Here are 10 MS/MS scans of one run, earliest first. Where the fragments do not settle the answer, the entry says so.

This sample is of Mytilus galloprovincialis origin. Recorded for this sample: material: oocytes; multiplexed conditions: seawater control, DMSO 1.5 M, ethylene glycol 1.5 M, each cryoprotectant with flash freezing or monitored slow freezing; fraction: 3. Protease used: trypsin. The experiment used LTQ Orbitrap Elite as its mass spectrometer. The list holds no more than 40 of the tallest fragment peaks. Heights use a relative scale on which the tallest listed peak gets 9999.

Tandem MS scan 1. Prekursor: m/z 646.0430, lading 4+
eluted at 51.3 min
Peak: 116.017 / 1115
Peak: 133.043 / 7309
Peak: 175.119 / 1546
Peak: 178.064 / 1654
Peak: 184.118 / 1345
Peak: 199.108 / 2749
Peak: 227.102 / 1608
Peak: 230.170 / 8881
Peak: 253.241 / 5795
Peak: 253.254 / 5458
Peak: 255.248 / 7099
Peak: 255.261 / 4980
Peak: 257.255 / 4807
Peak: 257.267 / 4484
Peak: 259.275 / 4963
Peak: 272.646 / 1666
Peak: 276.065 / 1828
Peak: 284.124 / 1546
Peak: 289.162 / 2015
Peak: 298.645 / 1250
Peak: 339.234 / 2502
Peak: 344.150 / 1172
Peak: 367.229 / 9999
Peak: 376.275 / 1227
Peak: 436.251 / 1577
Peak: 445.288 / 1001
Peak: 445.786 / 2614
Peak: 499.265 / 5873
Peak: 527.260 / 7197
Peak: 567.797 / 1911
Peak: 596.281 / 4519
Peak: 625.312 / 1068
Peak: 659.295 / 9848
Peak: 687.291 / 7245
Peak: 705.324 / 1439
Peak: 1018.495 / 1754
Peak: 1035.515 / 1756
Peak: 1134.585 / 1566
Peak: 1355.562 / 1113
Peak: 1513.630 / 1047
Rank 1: [TMT6plex]-HC[Carbamidomethyl]C[Carbamidomethyl]PEGTTC[Carbamidomethyl]DVSSGK[TMT6plex]C[Carbamidomethyl]NPG
Confidence in the match: 65%
Neutral mass: 2580.143 Da
Peak identities: {"133.043": "C(cam) immonium", "184.118": "b1 2+", "230.170": "cleaved tag", "284.124": "int(PEG)", "339.234": "a1", "344.150": "b3 2+", "367.229": "b1", "499.265": "a2", "527.260": "b2", "567.797": "y9 2+", "625.312": "y10 2+", "659.295": "a3", "687.291": "b3", "705.324": "y11 2+", "1018.495": "y8-NH3", "1035.515": "y8", "1134.585": "y9"}

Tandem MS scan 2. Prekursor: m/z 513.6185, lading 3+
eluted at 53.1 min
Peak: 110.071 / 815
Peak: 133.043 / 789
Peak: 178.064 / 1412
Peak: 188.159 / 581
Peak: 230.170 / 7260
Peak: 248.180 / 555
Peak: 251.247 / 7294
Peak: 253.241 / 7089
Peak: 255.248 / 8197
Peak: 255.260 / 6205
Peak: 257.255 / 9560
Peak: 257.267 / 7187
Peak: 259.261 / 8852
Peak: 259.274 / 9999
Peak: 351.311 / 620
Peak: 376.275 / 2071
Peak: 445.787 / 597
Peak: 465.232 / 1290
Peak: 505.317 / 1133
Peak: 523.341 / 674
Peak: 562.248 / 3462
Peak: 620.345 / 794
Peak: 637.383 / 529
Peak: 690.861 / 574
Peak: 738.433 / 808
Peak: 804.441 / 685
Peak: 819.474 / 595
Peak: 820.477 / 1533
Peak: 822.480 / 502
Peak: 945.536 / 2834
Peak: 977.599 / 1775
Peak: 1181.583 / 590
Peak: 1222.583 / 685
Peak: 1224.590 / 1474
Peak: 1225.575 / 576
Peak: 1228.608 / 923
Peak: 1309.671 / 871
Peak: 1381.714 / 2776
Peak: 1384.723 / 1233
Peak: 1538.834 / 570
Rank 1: [TMT6plex]-GC[Carbamidomethyl]N[Deamidated]K[TMT6plex]DEK[TMT6plex]
Confidence in the match: 60%
Neutral mass: 1537.834 Da
Peak identities: {"133.043": "C(cam) immonium", "230.170": "cleaved tag", "376.275": "y1", "505.317": "y2", "562.248": "b3", "620.345": "y3", "977.599": "y4", "1538.834": "parent"}

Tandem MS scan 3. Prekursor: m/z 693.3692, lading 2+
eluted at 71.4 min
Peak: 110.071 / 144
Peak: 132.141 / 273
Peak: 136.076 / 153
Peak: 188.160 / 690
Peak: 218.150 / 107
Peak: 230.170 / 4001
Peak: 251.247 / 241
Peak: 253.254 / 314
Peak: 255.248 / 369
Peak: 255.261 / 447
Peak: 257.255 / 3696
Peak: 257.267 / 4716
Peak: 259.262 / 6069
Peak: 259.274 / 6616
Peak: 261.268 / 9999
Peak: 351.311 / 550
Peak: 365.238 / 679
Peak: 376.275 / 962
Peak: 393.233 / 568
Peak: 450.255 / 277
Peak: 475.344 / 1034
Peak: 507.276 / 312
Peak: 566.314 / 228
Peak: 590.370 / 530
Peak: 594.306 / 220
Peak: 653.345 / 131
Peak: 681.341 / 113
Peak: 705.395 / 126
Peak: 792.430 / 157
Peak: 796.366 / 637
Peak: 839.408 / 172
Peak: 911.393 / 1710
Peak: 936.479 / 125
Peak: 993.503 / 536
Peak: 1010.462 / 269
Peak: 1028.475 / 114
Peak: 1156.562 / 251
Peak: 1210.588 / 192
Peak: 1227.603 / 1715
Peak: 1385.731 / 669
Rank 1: [TMT6plex]-YGGSSN[Deamidated]DVK[TMT6plex]
Confidence in the match: 65%
Competing matches: [TMT6plex]-YGGSSN[Deamidated]VDK[TMT6plex] (confidence 10%)
These differ by one swap of neighbours.
Neutral mass: 1384.724 Da
Peak identities, assuming the first: {"136.076": "Y immonium", "230.170": "cleaved tag", "365.238": "a1", "376.275": "y1", "393.233": "b1", "450.255": "b2", "475.344": "y2", "507.276": "b3", "566.314": "a4", "590.370": "y3", "594.306": "b4", "653.345": "a5", "681.341": "b5", "705.395": "y4", "792.430": "y5", "796.366": "b6", "911.393": "b7", "936.479": "y7", "993.503": "y8", "1010.462": "b8", "1385.731": "parent"}

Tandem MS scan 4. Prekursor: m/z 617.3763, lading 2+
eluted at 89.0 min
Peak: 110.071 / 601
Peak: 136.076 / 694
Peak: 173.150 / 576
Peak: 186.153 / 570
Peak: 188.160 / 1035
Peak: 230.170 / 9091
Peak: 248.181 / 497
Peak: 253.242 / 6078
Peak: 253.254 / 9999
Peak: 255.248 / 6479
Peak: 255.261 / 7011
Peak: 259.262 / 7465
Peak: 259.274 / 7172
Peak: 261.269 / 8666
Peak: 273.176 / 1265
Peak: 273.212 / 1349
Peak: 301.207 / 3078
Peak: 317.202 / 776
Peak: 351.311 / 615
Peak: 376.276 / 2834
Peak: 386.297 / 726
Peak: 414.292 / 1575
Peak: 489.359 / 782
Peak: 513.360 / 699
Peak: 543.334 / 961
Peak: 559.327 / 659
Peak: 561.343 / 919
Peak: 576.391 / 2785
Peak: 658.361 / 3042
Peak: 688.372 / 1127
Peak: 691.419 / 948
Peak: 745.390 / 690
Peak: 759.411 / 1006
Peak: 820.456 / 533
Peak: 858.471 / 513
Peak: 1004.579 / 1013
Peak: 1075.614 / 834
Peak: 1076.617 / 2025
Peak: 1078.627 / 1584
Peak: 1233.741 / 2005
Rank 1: [TMT6plex]-AIEN[Deamidated]SLK[TMT6plex]
Confidence in the match: 99%
Modified residues: a TMT 6/10/11-plex tag on the N-terminus, deamidation on N4 and a TMT 6/10/11-plex tag on K7
Protein: Multifunctional fusion protein (MGAL_10B087432, A0A8B6HF71)
Neutral mass: 1232.738 Da
Order not fixed by the main ion series: none
Peak identities: {"230.170": "cleaved tag", "273.212": "a1", "301.207": "b1", "376.276": "y1", "386.297": "a2", "414.292": "b2", "489.359": "y2", "543.334": "b3", "576.391": "y3", "658.361": "b4", "691.419": "y4", "745.390": "b5", "820.456": "y5", "858.471": "b6", "1233.741": "parent"}

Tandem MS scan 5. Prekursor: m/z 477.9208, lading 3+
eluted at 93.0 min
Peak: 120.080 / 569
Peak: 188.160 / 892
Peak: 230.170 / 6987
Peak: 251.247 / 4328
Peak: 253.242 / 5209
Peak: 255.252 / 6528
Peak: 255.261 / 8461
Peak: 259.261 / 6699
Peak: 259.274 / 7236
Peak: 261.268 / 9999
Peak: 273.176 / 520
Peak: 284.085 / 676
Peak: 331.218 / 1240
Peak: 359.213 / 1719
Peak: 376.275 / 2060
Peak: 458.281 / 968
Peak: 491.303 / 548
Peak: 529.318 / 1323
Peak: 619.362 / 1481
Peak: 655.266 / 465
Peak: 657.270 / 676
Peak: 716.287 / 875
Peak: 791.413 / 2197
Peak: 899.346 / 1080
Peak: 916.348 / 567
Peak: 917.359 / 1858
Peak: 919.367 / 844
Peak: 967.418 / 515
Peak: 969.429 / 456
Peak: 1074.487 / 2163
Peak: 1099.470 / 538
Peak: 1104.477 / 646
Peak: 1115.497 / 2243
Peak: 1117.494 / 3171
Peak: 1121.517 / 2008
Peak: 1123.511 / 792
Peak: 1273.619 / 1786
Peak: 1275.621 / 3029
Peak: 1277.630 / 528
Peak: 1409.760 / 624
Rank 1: [TMT6plex]-EVAFDQDK[TMT6plex] with a sodium ion in place of a proton (+21.982 Da); the site is not settled
Confidence in the match: 40%
Neutral mass: 1430.741 Da
Peak identities: {"120.080": "F immonium", "230.170": "cleaved tag", "331.218": "a1", "359.213": "b1", "376.275": "y1", "458.281": "b2", "491.303": "y2", "529.318": "b3", "619.362": "y3"}

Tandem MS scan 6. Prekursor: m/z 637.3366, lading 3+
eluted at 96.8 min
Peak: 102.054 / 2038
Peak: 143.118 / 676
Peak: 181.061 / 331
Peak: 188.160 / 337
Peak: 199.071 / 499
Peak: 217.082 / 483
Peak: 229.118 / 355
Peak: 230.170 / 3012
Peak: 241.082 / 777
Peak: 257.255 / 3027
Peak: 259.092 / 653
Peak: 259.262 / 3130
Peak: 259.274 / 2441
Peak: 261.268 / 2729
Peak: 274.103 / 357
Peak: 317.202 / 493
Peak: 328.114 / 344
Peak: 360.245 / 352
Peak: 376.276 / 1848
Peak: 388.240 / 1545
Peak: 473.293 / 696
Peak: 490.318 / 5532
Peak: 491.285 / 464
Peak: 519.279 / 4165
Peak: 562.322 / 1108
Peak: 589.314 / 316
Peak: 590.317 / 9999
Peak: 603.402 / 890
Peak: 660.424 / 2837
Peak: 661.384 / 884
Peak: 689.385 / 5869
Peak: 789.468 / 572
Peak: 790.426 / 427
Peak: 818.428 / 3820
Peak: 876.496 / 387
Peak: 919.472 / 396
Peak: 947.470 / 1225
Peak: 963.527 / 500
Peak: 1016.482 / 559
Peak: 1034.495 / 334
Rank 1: none found
Neutral mass: 1908.988 Da

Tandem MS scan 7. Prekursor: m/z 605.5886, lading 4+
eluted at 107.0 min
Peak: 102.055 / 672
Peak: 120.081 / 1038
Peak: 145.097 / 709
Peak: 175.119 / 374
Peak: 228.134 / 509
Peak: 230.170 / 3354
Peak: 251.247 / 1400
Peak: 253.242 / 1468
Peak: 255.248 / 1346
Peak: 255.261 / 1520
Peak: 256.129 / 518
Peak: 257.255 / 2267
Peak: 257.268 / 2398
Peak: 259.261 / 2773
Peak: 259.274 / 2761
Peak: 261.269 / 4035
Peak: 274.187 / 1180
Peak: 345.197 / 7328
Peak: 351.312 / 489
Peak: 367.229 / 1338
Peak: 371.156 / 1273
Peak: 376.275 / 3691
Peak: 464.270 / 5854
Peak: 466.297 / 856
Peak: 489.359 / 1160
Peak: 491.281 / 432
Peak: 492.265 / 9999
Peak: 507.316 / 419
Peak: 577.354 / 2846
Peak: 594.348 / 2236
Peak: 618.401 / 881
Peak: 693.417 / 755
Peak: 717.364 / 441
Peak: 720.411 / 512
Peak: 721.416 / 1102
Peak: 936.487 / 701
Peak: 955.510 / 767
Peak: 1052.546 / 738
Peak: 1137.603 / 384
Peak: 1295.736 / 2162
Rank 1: not identified
Neutral mass: 2418.325 Da

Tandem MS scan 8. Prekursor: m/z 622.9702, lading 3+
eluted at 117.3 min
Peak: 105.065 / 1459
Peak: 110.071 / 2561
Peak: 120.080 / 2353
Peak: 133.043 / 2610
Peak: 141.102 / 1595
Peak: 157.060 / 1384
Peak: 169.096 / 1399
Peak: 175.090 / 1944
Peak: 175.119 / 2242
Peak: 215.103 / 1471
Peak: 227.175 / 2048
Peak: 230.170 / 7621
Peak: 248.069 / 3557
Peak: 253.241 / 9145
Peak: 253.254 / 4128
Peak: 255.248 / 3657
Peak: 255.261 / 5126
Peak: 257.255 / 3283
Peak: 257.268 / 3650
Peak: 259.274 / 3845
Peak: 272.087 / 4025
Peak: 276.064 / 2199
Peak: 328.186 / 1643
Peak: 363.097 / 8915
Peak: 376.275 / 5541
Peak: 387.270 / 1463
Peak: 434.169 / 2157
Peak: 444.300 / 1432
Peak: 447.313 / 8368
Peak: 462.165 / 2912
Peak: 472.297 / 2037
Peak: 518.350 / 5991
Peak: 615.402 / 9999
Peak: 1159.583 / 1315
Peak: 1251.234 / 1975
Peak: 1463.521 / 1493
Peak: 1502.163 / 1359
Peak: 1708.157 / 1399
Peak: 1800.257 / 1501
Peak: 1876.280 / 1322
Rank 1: SC[Carbamidomethyl]DVILAMDC[Carbamidomethyl]SPAAK[TMT6plex]
Confidence in the match: 99%
Modified residues: carbamidomethylation on C2, carbamidomethylation on C10 and a TMT 6/10/11-plex tag on K15
Protein: Vitellogenin (MGAL_10B083961, A0A8B6F3S5)
Neutral mass: 1865.889 Da
Order not fixed by the main ion series: S1-C2, I5-S11
Peak identities: {"133.043": "C(cam) immonium", "230.170": "cleaved tag", "248.069": "b2", "328.186": "int(DVI)", "363.097": "b3", "376.275": "y1", "434.169": "a4", "447.313": "y2", "462.165": "b4", "518.350": "y3", "615.402": "y4"}

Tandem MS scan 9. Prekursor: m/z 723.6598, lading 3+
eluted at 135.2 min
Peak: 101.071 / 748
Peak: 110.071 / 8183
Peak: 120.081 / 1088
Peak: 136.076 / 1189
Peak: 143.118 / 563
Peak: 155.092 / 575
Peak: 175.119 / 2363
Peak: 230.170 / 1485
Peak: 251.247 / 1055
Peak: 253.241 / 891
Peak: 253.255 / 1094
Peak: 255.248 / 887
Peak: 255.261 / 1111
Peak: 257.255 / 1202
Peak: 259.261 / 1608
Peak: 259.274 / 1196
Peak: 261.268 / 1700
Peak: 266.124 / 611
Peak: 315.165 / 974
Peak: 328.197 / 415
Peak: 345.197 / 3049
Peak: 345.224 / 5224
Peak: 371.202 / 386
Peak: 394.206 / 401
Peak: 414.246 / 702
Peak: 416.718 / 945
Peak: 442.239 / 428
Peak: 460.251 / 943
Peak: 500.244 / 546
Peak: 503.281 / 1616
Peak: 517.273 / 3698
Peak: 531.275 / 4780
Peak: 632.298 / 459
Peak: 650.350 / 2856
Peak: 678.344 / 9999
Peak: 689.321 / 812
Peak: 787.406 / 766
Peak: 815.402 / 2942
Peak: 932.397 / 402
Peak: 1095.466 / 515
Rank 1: [TMT6plex]-DWFHQMYNEGN[Deamidated]GN[Deamidated]GLR
Confidence in the match: 99%
Modified residues: a TMT 6/10/11-plex tag on the N-terminus, deamidation on N11 and deamidation on N13
Protein: Uncharacterized protein (MGAL_10B021921, A0A8B6EXQ9)
Neutral mass: 2167.958 Da
Order not fixed by the main ion series: Q5-M6, N8-E9, G14-L15
Peak identities: {"101.071": "Q immonium", "110.071": "H immonium", "120.081": "F immonium", "136.076": "Y immonium", "175.119": "y1", "230.170": "cleaved tag", "266.124": "int(HQ)", "328.197": "y3-NH3", "345.197": "b1", "345.224": "y3", "442.239": "y4-H2O", "460.251": "y4", "500.244": "y5-NH3", "503.281": "a2", "517.273": "y5", "531.275": "b2", "632.298": "y6", "650.350": "a3", "678.344": "b3", "689.321": "y7", "787.406": "a4", "815.402": "b4", "932.397": "y9", "1095.466": "y10"}

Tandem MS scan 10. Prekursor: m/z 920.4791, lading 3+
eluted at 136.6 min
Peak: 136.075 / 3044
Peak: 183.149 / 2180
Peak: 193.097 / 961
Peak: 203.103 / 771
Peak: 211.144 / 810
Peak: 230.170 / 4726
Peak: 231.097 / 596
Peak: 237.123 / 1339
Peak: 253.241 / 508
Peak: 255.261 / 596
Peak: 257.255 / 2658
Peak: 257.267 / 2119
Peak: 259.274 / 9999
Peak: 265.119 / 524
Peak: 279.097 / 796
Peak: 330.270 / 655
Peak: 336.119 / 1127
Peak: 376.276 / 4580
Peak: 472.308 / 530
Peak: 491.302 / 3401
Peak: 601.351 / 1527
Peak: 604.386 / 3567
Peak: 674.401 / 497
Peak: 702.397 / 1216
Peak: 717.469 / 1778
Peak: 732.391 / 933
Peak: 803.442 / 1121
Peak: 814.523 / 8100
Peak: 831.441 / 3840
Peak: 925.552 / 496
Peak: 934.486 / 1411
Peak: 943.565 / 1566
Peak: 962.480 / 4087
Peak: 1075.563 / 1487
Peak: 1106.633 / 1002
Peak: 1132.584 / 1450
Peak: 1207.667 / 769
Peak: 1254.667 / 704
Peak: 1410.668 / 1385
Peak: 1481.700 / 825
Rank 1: TENK[TMT6plex]EMIGYDAATYEPLLDK[TMT6plex]
Confidence in the match: 99%
Modified residues: a TMT 6/10/11-plex tag on K4 and a TMT 6/10/11-plex tag on K20
Neutral mass: 2758.415 Da
Order not fixed by the main ion series: T1-E2, N3-K4, Y9-D10
Peak identities: {"136.075": "Y immonium", "183.149": "int(PL-CO)", "203.103": "a2", "211.144": "int(PL)", "230.170": "cleaved tag", "231.097": "b2", "237.123": "int(TY-CO)", "265.119": "int(TY)", "279.097": "int(YD)", "336.119": "int(GYD)", "376.276": "y1", "472.308": "int(NK[TMT6plex])", "491.302": "y2", "601.351": "int(ENK[TMT6plex])", "604.386": "y3", "674.401": "a4", "702.397": "b4", "717.469": "y4", "732.391": "int(NK[TMT6plex]EM)", "803.442": "a5", "814.523": "y5", "831.441": "b5", "925.552": "y6-H2O", "934.486": "a6", "943.565": "y6", "962.480": "b6", "1075.563": "b7", "1106.633": "y7", "1132.584": "b8", "1207.667": "y8", "1410.668": "b10", "1481.700": "b11"}